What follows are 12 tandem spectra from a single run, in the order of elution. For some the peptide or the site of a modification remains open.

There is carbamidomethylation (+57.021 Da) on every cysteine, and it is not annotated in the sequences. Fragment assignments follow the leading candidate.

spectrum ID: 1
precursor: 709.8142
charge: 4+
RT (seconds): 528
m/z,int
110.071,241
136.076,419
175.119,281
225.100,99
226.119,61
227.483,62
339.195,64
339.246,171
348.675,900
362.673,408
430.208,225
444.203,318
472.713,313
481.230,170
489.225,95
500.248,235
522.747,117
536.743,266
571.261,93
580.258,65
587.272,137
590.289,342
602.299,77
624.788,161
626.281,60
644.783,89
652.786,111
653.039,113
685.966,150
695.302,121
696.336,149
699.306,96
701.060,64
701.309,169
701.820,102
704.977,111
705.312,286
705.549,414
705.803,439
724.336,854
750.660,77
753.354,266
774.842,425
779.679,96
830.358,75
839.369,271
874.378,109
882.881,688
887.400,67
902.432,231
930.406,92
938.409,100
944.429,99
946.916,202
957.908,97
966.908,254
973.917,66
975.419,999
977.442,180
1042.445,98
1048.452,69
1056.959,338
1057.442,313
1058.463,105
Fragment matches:
m/z 175.119: y1
m/z 590.289: y5
m/z 753.354: y6
m/z 977.442: y8
m/z 489.225: y8²⁺
m/z 624.788: y10²⁺
m/z 774.842: y13²⁺
m/z 839.369: y14²⁺
m/z 882.881: y15²⁺
m/z 946.916: y16²⁺
m/z 975.419: y17²⁺
m/z 1056.959: y18²⁺
m/z 704.977: y18³⁺
m/z 750.660: y19³⁺
m/z 779.679: y20³⁺
m/z 652.786: y22⁴⁺
m/z 500.248: b4
m/z 587.272: b5
m/z 724.336: b6
m/z 362.673: b6²⁺
m/z 887.400: b7
m/z 444.203: b7²⁺
m/z 944.429: b8
m/z 472.713: b8²⁺
m/z 536.743: b9²⁺
m/z 580.258: b10²⁺
m/z 644.783: b11²⁺
m/z 930.406: b16²⁺
m/z 973.917: b17²⁺
m/z 1042.445: b18²⁺
m/z 695.302: b18³⁺
m/z 830.358: y14-H2O²⁺
m/z 874.378: y15-NH3²⁺
m/z 938.409: y16-NH3²⁺
m/z 966.908: y17-NH3²⁺
m/z 1048.452: y18-NH3²⁺
m/z 571.261: b10-H2O²⁺
m/z 705.312: precursor-H2O⁴⁺
m/z 705.549: precursor-NH3⁴⁺
m/z 225.100: internal-SH
m/z 110.071: Imm-H
m/z 136.076: Imm-Y
m/z 653.039: y22⁴⁺ isotope
m/z 705.803: precursor-NH3⁴⁺ isotope
Candidate: LDRDSHYGQSEGQDRDSHYGQTER, very high, 99%
Precursor neutral mass: 2835.228 Da; Order not shown by the fragments: L1-D2, R3-D4, G12-D14, R15-D16, G20-E23

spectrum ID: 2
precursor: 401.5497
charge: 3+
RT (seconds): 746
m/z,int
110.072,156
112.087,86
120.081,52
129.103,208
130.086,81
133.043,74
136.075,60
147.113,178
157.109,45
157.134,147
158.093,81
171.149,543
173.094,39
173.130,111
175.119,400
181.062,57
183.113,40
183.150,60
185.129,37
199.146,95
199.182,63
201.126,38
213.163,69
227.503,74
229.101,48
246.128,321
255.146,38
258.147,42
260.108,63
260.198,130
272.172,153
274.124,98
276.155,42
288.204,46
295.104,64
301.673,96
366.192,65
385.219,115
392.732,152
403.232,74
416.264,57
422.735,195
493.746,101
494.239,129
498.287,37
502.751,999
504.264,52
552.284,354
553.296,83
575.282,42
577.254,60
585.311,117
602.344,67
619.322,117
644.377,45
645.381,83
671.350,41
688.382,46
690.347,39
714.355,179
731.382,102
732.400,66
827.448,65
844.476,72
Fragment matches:
m/z 175.119: y1
m/z 272.172: y2
m/z 602.344: y5
m/z 301.673: y5²⁺
m/z 731.382: y6
m/z 366.192: y6²⁺
m/z 844.476: y7
m/z 422.735: y7²⁺
m/z 502.751: y8²⁺
m/z 552.284: y9²⁺
m/z 199.146: b2
m/z 157.109: y1-H2O
m/z 158.093: y1-NH3
m/z 255.146: y2-NH3
m/z 498.287: y4-NH3
m/z 585.311: y5-NH3
m/z 714.355: y6-NH3
m/z 827.448: y7-NH3
m/z 493.746: y8-H2O²⁺
m/z 494.239: y8-NH3²⁺
m/z 171.149: a2
m/z 246.128: internal-CL-CO
m/z 260.108: internal-VC
m/z 274.124: internal-CL
m/z 112.087: Imm-R-NH3
m/z 133.043: Imm-C(cam)
Candidate: VVCLESSRPR, very high, 99%
Precursor neutral mass: 1201.627 Da; Order not shown by the fragments: S6-R8

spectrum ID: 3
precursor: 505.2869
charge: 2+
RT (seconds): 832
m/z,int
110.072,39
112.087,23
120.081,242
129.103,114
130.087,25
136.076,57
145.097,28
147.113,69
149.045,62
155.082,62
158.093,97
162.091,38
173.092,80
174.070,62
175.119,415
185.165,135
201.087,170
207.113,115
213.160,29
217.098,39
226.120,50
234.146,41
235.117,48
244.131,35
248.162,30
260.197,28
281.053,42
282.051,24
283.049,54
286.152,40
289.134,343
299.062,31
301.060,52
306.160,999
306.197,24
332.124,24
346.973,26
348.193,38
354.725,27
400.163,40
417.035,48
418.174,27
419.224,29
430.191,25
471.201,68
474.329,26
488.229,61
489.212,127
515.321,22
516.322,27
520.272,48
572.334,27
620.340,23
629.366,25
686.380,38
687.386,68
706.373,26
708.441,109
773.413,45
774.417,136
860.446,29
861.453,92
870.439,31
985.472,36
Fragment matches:
m/z 147.113: y1
m/z 248.162: y2
m/z 474.329: y4
m/z 306.197: y5²⁺
m/z 708.441: y6
m/z 354.725: y6²⁺
m/z 173.092: b2
m/z 129.103: y1-H2O
m/z 130.087: y1-NH3
m/z 155.082: b2-H2O
m/z 145.097: a2
m/z 110.072: Imm-H
Candidate: ATEPHLLTK, high, 90%
Precursor neutral mass: 1008.559 Da; Order not shown by the fragments: A1-T2
Probably mixed in: FSSGGGPGTLK, charge 2, m/z 504.26; its peaks: y2 260.197, y5 515.321, y7 629.366, y8 686.380, y9 773.413, y10 860.446

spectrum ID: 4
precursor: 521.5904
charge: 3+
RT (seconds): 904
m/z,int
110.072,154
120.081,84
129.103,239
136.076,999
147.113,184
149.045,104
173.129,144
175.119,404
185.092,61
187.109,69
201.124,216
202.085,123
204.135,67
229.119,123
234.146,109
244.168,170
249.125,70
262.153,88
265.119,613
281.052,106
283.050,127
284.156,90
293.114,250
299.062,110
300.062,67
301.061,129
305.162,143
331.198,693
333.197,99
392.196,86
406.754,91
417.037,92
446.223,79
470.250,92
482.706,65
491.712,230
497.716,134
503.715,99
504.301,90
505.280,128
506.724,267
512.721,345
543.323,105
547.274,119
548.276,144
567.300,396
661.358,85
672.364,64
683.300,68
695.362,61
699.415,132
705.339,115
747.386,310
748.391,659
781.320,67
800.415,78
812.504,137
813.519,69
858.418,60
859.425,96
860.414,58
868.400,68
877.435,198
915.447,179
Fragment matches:
m/z 175.119: y1
m/z 470.250: y4
m/z 567.300: y5
m/z 284.156: y5²⁺
m/z 695.362: y6
m/z 858.418: y7
m/z 915.447: y8
m/z 705.339: b7
m/z 868.400: b8
m/z 110.072: Imm-H
m/z 136.076: Imm-Y
Candidate: KGSMMIGYQPHGTR, high, 90%
Precursor neutral mass: 1561.749 Da; Order not shown by the fragments: K1-I6, H11-T13
Probably mixed in: YESLTDPSK, charge 2, m/z 520.25; its peaks: y1 147.113, y2 234.146, b2 293.114, y3 331.198, y4 446.223, y5 547.274, y7 747.386

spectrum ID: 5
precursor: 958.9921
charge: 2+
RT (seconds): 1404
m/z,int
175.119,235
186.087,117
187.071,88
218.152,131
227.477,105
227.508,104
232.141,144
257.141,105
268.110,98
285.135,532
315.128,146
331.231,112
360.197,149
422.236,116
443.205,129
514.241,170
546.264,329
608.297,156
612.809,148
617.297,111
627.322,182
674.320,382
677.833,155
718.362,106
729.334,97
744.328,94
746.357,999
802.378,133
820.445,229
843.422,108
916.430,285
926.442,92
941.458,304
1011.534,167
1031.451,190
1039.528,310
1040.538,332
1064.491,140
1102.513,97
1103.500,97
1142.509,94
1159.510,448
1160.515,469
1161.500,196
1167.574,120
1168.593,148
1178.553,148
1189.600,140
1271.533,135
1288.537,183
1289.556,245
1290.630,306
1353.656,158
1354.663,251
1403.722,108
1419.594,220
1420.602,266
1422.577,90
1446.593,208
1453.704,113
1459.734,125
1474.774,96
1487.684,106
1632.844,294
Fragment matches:
m/z 218.152: y2
m/z 331.231: y3
m/z 1189.600: y11
m/z 1290.630: y12
m/z 1403.722: y13
m/z 1474.774: y14
m/z 1632.844: y16
m/z 285.135: b2
m/z 443.205: b4
m/z 514.241: b5
m/z 627.322: b6
m/z 1487.684: b14
m/z 744.328: b14²⁺
m/z 257.141: a2
m/z 315.128: internal-EQG
Candidate: FHGTALTSTEQGQEVIAK, high, 90%
Precursor neutral mass: 1915.970 Da; Order not shown by the fragments: F1-H2, G3-T4, S8-E14, A17-K18

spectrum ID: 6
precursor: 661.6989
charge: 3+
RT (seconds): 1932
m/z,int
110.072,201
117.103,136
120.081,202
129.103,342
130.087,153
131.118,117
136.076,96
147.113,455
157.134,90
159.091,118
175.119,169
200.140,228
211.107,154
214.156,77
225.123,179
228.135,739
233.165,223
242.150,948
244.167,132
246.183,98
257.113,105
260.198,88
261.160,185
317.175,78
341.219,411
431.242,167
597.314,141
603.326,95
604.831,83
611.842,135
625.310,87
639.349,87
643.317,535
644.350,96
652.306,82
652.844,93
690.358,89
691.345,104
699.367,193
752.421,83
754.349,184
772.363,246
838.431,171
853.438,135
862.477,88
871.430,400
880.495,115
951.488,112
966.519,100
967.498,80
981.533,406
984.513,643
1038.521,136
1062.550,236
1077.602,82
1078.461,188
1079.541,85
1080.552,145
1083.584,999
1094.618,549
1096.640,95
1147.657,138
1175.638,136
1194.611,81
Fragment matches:
m/z 147.113: y1
m/z 244.167: y2
m/z 699.367: y7
m/z 261.160: b2
m/z 129.103: y1-H2O
m/z 130.087: y1-NH3
m/z 228.135: y5-H2O²⁺
m/z 853.438: y16-NH3²⁺
m/z 233.165: a2
m/z 110.072: Imm-H
m/z 120.081: Imm-F
Candidate: FLVTSHIHLHVPEGATPK, low, 60%
Precursor neutral mass: 1982.075 Da

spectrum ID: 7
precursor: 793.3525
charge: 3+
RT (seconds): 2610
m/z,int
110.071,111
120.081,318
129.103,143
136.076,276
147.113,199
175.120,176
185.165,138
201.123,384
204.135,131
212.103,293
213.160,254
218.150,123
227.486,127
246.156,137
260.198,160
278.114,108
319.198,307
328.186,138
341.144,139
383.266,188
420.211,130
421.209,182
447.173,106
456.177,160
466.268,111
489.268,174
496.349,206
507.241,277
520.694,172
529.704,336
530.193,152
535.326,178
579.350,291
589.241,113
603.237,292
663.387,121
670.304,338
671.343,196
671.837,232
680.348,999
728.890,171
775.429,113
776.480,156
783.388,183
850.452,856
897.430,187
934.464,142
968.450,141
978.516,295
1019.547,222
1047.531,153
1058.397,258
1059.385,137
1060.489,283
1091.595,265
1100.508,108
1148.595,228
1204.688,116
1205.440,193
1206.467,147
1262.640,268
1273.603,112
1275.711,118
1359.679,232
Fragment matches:
m/z 147.113: y1
m/z 204.135: y2
m/z 420.211: y4
m/z 507.241: y5
m/z 670.304: y6
m/z 783.388: y7
m/z 897.430: y8
m/z 1060.489: y9
m/z 1058.397: b8
m/z 529.704: b8²⁺
m/z 603.237: b9²⁺
m/z 129.103: y1-H2O
m/z 1100.508: y18-H2O²⁺
m/z 456.177: b7-H2O²⁺
m/z 520.694: b8-H2O²⁺
m/z 110.071: Imm-H
m/z 120.081: Imm-F
m/z 136.076: Imm-Y
Candidate: CHEHYTTEFLYNLYSSEGK, very high, 99%
Precursor neutral mass: 2377.036 Da; Order not shown by the fragments: C1-E8, S16-E17

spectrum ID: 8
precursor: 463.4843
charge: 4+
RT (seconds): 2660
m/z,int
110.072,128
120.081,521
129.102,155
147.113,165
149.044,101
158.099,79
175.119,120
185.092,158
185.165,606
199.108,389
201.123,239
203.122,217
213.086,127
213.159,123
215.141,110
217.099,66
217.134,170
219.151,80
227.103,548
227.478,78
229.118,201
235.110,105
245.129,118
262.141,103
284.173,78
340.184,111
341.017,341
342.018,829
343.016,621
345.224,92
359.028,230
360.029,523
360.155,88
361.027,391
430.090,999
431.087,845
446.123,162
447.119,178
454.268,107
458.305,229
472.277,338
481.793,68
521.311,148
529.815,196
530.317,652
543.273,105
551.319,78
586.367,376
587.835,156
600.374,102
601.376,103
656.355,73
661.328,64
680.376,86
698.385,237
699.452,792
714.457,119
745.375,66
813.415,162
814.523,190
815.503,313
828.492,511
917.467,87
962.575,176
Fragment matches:
m/z 147.113: y1
m/z 680.376: y6
m/z 661.328: y11²⁺
m/z 745.375: y13²⁺
m/z 129.102: y1-H2O
m/z 219.151: a2
m/z 110.072: Imm-H
m/z 120.081: Imm-F
Candidate: VFDPAHFLDESGNFKK, high, 90%
Precursor neutral mass: 1849.908 Da; Order not shown by the fragments: V1-D3, P4-A5, H6-E10, S11-K15

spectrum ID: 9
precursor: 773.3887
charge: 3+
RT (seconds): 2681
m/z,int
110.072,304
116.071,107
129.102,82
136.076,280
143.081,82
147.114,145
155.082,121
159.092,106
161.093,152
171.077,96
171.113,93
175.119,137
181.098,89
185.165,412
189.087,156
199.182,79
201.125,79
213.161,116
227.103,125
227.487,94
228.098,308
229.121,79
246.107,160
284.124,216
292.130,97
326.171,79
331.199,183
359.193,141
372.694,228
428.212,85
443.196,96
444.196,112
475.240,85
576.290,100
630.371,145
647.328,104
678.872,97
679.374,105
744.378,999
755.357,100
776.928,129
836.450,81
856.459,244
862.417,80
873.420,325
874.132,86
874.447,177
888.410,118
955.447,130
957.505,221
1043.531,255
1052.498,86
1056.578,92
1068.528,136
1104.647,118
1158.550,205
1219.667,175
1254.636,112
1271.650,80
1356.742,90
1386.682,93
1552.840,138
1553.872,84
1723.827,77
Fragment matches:
m/z 175.119: y1
m/z 475.240: y3
m/z 576.290: y4
m/z 647.328: y5
m/z 744.378: y6
m/z 372.694: y6²⁺
m/z 873.420: y7
m/z 1043.531: y9
m/z 1158.550: y10
m/z 1271.650: y11
m/z 1386.682: y12
m/z 1723.827: y15
m/z 862.417: y15²⁺
m/z 213.161: b2
m/z 428.212: y7-H2O²⁺
m/z 1254.636: y11-NH3
m/z 185.165: a2
m/z 155.082: internal-GP
m/z 171.113: internal-LG
m/z 201.125: internal-EV-CO
m/z 227.103: internal-PE
m/z 229.121: internal-EV
m/z 284.124: internal-GPE
m/z 326.171: internal-PEV
m/z 110.072: Imm-H
m/z 136.076: Imm-Y
Candidate: VLGPEVSSYDLDGLEPATHYR, high, 90%
Precursor neutral mass: 2317.144 Da; Order not shown by the fragments: V1-L2, G3-V6, S7-Y9, G13-L14, H19-Y20
Probably mixed in: STGLILDSGATHTTAIPVHDGYVLQQGIVK, charge 4, m/z 773.67; its peaks: y1 147.114, b2 189.087, b3 246.107, b4 359.193, y10 1104.647, y11 1219.667

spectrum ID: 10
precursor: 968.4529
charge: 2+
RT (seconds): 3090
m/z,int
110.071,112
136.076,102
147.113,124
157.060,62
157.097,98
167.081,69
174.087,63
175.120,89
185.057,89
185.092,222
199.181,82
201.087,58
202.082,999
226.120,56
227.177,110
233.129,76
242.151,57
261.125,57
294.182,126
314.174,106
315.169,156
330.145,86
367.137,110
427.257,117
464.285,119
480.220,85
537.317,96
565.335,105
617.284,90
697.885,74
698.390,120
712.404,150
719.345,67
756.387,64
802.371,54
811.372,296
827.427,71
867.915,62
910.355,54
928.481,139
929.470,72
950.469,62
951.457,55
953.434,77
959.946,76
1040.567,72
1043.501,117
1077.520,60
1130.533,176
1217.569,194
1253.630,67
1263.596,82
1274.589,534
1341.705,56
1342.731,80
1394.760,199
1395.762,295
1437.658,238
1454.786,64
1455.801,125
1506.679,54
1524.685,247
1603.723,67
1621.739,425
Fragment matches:
m/z 147.113: y1
m/z 294.182: y2
m/z 464.285: y4
m/z 565.335: y5
m/z 712.404: y6
m/z 827.427: y7
m/z 928.481: y8
m/z 1043.501: y9
m/z 1130.533: y10
m/z 1217.569: y11
m/z 1274.589: y12
m/z 1437.658: y13
m/z 1524.685: y14
m/z 1621.739: y15
m/z 811.372: y15²⁺
m/z 867.915: y16²⁺
m/z 202.082: b2
m/z 315.169: b3
m/z 719.345: b7
m/z 1506.679: y14-H2O
m/z 1603.723: y15-H2O
m/z 802.371: y15-H2O²⁺
m/z 185.057: b2-NH3
m/z 174.087: a2
m/z 959.946: precursor-NH3²⁺
m/z 157.097: internal-PS-CO
m/z 167.081: internal-PS-H2O
m/z 185.092: internal-PS
m/z 136.076: Imm-Y
Candidate: SNLPSYGSSDTDFTGLFK, very high, 99%
Precursor neutral mass: 1934.891 Da; Order not shown by the fragments: S1-N2, G15-L16

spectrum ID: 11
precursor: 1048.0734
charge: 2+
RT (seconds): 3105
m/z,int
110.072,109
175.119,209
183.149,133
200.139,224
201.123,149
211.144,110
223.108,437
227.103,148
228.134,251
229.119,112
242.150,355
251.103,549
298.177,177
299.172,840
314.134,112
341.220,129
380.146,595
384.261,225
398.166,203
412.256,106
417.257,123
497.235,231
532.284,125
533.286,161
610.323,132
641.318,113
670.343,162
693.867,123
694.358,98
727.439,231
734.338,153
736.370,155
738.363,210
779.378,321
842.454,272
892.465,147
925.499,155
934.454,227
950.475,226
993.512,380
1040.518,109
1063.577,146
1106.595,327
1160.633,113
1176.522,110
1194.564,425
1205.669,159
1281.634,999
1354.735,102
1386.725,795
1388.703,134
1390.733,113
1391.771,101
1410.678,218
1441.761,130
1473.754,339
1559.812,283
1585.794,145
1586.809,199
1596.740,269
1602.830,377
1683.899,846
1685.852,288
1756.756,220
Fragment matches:
m/z 175.119: y1
m/z 417.257: y3
m/z 532.284: y4
m/z 734.338: y6
m/z 934.454: y8
m/z 1160.633: y10
m/z 1386.725: y12
m/z 693.867: y12²⁺
m/z 1473.754: y13
m/z 1683.899: y15
m/z 842.454: y15²⁺
m/z 242.150: b2
m/z 299.172: b3
m/z 412.256: b4
m/z 384.261: a4
m/z 298.177: internal-PLS
m/z 314.134: internal-SPE
Candidate: LQGLPLSPEILSISDDNKR, very high, 99%
Precursor neutral mass: 2094.132 Da; Order not shown by the fragments: L1-Q2, P5-L6, P8-E9, S12-I13, S14-D15, N17-K18

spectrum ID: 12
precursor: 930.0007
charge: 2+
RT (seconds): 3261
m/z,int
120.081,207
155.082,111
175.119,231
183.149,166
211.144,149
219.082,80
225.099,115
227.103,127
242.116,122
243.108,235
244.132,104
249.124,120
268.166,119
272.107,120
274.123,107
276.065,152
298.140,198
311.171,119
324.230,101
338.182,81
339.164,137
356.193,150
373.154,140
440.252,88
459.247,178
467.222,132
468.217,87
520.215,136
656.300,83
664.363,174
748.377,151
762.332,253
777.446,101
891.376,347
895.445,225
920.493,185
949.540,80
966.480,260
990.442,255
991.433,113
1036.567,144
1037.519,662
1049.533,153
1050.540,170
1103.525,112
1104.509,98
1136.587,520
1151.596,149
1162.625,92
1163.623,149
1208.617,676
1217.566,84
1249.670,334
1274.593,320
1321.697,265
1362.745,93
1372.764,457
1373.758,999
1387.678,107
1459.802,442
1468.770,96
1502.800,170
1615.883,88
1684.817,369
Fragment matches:
m/z 175.119: y1
m/z 748.377: y7
m/z 895.445: y8
m/z 966.480: y9
m/z 1037.519: y10
m/z 1136.587: y11
m/z 1249.670: y12
m/z 1362.745: y13
m/z 1459.802: y14
m/z 242.116: internal-GPS
m/z 324.230: internal-PLL
m/z 339.164: internal-GPSP
m/z 120.081: Imm-F
Candidate: TGGPSPLLVAAFGACALTR, very high, 99%
Precursor neutral mass: 1857.987 Da; Order not shown by the fragments: T1-S5, G13-T18
Probably mixed in: ICDPGLTAFEPEALGNLVEGMDFHR, charge 3, m/z 930.10; its peaks: b2 274.123, y3 459.247, y6 762.332, y7 891.376, y8 990.442, y9 1103.525, b10 1104.509, y10 1217.566, y11 1274.593, y12 1387.678, y15 1684.817

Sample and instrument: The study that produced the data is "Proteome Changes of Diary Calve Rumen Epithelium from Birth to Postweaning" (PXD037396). Biological source: Bos taurus. The sample: strain: Holstein; material: rumen epithelium. enzyme=trypsin. Measured on Q Exactive HF (HCD).